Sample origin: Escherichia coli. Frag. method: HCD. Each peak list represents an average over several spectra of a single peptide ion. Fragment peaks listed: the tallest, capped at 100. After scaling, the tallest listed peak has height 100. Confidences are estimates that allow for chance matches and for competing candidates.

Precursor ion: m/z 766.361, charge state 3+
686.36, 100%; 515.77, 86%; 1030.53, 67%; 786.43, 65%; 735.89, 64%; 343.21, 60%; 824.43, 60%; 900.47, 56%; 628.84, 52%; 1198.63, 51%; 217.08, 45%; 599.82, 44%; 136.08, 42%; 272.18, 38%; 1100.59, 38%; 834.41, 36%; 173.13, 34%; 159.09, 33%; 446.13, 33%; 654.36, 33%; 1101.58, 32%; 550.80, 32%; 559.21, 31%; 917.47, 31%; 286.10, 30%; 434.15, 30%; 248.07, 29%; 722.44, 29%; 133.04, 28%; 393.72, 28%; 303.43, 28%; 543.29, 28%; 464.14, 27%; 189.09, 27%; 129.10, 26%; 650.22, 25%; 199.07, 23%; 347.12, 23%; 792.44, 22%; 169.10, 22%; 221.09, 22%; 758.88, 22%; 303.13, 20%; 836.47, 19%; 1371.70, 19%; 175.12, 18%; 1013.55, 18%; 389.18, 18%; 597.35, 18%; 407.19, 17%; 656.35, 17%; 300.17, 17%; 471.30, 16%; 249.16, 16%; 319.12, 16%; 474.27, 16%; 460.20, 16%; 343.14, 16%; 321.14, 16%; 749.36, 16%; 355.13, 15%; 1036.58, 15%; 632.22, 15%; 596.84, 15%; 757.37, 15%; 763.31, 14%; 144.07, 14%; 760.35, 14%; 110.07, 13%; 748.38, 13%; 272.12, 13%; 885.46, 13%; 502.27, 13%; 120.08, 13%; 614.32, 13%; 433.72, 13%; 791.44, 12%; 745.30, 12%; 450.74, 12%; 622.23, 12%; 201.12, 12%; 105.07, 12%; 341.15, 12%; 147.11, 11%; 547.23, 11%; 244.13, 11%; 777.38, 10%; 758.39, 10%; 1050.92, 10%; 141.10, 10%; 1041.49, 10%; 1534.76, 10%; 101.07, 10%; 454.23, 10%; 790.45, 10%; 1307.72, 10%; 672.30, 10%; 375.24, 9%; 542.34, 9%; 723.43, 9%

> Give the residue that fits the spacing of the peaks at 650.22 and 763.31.
The match is leucine or isoleucine (L/I): gap 113.09, residue mass 113.08.

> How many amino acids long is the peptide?
20 residues in total.

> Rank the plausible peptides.
DTSC(+57.02)WIYN(+0.98)GVSINPM(+15.99)AKPAR
Reliability: 0.99

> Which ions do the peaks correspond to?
{"175.12": "y1", "343.21": "y3", "471.30": "y4", "542.34": "y5", "786.43": "y7", "393.72": "y7++", "900.47": "y8", "450.74": "y8++", "1013.55": "y9", "1100.59": "y10", "550.80": "y10++", "628.84": "y12++", "1371.70": "y13", "686.36": "y13++", "1534.76": "y14", "824.43": "y15++", "917.47": "y16++", "217.08": "b2", "464.14": "b4", "650.22": "b5", "763.31": "b6", "722.44": "y7-CH4SO", "836.47": "y8-CH4SO", "1036.58": "y10-CH4SO", "596.84": "y12-CH4SO++", "1307.72": "y13-CH4SO", "654.36": "y13-CH4SO++", "758.88": "y14-H2O++", "792.44": "y15-CH4SO++", "885.46": "y16-CH4SO++", "199.07": "b2-H2O", "286.10": "b3-H2O", "446.13": "b4-H2O", "632.22": "b5-H2O", "745.30": "b6-H2O", "189.09": "a2", "622.23": "a5", "760.35": "p-H2O+++", "141.10": "internal PA-CO", "169.10": "internal PA", "173.13": "internal SI-CO", "201.12": "internal SI", "244.13": "internal GVS", "248.07": "internal SC(+57.02)", "272.12": "internal N(+0.98)GV", "272.18": "internal WI-CO", "300.17": "internal WI", "319.12": "internal C(+57.02)W-CO", "347.12": "internal C(+57.02)W", "434.15": "internal SC(+57.02)W", "460.20": "internal C(+57.02)WI", "547.23": "internal SC(+57.02)WI", "133.04": "C(cam) immonium", "136.08": "Y immonium", "159.09": "W immonium", "597.35": "y12-CH4SO++ M+1", "723.43": "y7-CH4SO M+1", "1101.58": "y10 M+1"}

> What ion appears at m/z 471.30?
m/z 471.30: y4, the last 4 residues (KPAR), charge 1+.